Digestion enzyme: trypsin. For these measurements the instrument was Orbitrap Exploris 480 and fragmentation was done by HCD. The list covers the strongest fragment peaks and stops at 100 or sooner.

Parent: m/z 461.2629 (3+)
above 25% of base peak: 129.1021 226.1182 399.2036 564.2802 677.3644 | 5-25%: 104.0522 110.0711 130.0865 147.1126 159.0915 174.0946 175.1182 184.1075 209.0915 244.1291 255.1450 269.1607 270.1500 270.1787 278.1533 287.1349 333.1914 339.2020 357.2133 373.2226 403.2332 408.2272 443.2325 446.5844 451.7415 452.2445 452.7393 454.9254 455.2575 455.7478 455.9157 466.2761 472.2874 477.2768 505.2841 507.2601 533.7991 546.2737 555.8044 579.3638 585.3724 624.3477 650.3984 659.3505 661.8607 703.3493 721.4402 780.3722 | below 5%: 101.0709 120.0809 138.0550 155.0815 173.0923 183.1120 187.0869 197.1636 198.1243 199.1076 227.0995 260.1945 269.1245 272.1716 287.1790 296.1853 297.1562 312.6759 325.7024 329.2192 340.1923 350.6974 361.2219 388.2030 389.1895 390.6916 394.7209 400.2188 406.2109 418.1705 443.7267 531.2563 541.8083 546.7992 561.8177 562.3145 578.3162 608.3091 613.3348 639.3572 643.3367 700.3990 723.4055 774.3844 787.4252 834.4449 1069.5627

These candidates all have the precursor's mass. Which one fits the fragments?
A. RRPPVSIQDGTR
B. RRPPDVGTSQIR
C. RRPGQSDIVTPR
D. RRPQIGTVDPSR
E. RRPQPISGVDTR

RRPGQSDIVTPR, candidate C.

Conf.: very high, 99%
Annotation: 175.12: y1 +R; 272.17: y2 +P; 373.22: y3 +T; 472.29: y4 +V; 585.37: y5 +I; 700.40: y6 +D; 787.43: y7 +S; 1069.56: y10 +PGQ; 613.33: y11++ +R; 399.20: b7++; 455.75: b8++ +I; 505.28: b9++ +V; 555.80: b10++ +T; 255.15: y2-NH3; 296.19: b2-NH3; 578.32: b5-NH3; 780.37: b7-NH3; 390.69: b7-NH3++; 546.80: b10-H2O++; 455.26: precursor-H2O+++; 101.07: Imm-Q